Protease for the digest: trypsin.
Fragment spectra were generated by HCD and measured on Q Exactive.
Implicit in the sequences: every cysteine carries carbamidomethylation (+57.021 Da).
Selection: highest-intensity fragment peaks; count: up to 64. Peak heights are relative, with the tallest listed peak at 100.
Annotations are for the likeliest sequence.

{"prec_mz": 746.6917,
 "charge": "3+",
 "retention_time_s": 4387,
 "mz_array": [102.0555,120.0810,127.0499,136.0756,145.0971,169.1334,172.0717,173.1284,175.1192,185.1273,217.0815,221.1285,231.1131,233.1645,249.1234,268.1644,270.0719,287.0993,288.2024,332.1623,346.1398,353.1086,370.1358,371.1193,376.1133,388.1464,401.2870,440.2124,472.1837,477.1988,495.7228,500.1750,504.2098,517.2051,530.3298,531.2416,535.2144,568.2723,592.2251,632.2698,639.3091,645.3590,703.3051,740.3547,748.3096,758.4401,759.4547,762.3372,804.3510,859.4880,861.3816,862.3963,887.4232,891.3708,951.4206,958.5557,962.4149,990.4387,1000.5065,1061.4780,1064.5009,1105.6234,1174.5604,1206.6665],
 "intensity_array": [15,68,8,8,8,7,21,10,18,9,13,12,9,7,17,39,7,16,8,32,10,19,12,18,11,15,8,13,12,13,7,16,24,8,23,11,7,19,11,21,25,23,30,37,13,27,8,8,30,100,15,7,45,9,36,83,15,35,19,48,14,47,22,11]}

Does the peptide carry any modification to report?
Yes. Modification list: oxidation on M19 and a heavy SILAC label on R20.

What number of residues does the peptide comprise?
Residues: 20.

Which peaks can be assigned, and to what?
imm. E at 102.0555, imm. F at 120.0810, imm. Y at 136.0756, a2 at 169.1334, y1 at 185.1273, y2-CH4SO at 268.1644, y2 at 332.1623, y4-CH4SO at 440.2124, int PYTD at 477.1988, y4 at 504.2098, y5-CH4SO at 568.2723, int PYTDD at 592.2251, y5 at 632.2698, y6-CH4SO at 639.3091, y6 at 703.3051, y7-CH4SO at 740.3547, b7 at 748.3096, y7 at 804.3510, y8-CH4SO at 887.4232, y8 at 951.4206, b9 at 990.4387, y9-CH4SO at 1000.5065, b10 at 1061.4780, y9 at 1064.5009, b11 at 1174.5604

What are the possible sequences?
VPYTDDGLEAIIFTAQGDM[Oxidation]R[Label:13C(6)15N(4)] (prob. 99%)

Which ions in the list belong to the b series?
b7, b9, b10 and b11.

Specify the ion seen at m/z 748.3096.
The signal at m/z 748.3096 corresponds to b7, namely the first 7 residues (VPYTDDG), charge 1+.